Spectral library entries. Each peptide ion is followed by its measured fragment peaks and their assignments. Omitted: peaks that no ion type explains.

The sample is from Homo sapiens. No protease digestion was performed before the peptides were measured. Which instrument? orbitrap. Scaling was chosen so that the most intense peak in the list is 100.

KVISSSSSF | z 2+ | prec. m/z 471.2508
1. [166.086,100.0%] [y(1)]
2. [120.081,77.0%] [imm. F]
3. [84.082,38.3%] [imm. K-NH3]
4. [253.118,31.8%] [y(2)]
5. [86.097,18.2%] [imm. L/I]
6. [671.372,13.5%] [b(7)-H2O]
7. [776.409,11.1%] [b(8)]
8. [341.254,10.8%] [b(3)]
9. [72.082,10.0%] [imm. V]
10. [235.107,9.4%] [y(2)-H2O]
11. [758.397,8.8%] [b(8)-H2O]
12. [689.379,8.6%] [b(7)]
13. [602.351,7.1%] [b(6)]
14. [175.071,6.8%] [int(SS)]
15. [323.244,6.6%] [b(3)-H2O]
16. [515.319,5.8%] [b(5)]
17. [410.277,4.7%] [b(4)-H2O]
18. [584.334,4.3%] [b(6)-H2O]
19. [497.306,4.2%] [b(5)-H2O]
20. [101.108,4.1%] [a(1)]
21. [157.061,3.4%] [int(SS-H2O)]
22. [428.287,3.3%] [b(4)]
23. [313.261,3.3%] [a(3)]
24. [201.123,2.7%] [int(IS)]
25. [375.189,2.3%] [int(ISSS)]
Est. probability: 0.99

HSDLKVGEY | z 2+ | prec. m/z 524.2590
1. [110.071,100.0%] [imm. H]
2. [1047.510,51.7%] [precursor]
3. [129.102,26.9%] [int(VG-CO)]
4. [662.361,19.7%] [b(6)-H2O]
5. [182.081,16.6%] [y(1)]
6. [453.209,15.6%] [b(4)]
7. [225.098,15.6%] [b(2)]
8. [866.440,14.3%] [b(8)]
9. [910.454,12.4%] [y(8)]
10. [293.113,12.2%] [y(2)-H2O]
11. [84.081,11.6%] [imm. K-NH3]
12. [136.076,10.4%] [imm. Y]
13. [86.097,9.5%] [imm. L/I]
14. [340.124,9.0%] [b(3)]
15. [187.071,8.6%] [int(GE)]
16. [708.389,7.1%] [y(6)]
17. [581.302,6.5%] [b(5)]
18. [737.397,6.1%] [b(7)]
19. [823.420,5.2%] [y(7)]
20. [595.306,4.6%] [y(5)]
21. [425.214,4.6%] [b(8)-NH3 2+]
22. [159.076,4.4%] [int(GE-CO)]
23. [197.103,4.1%] [a(2)]
24. [286.140,3.9%] [int(VGE)]
25. [456.283,3.2%] [int(DLKV)]
26. [322.116,3.0%] [b(3)-H2O]
27. [242.187,2.9%] [int(LK)]
28. [102.055,2.9%] [imm. E]
29. [515.756,2.9%] [precursor-NH3 2+]
30. [424.720,2.8%] [b(8)-H2O 2+]
31. [414.237,2.8%] [int(KVGE)]
32. [157.097,2.6%] [int(VG)]
33. [84.045,2.2%] [imm. E-H2O]
34. [444.245,2.2%] [int(SDLK)]
35. [563.292,1.8%] [b(5)-H2O]
36. [368.146,1.7%] [y(3)]
Est. probability: 0.99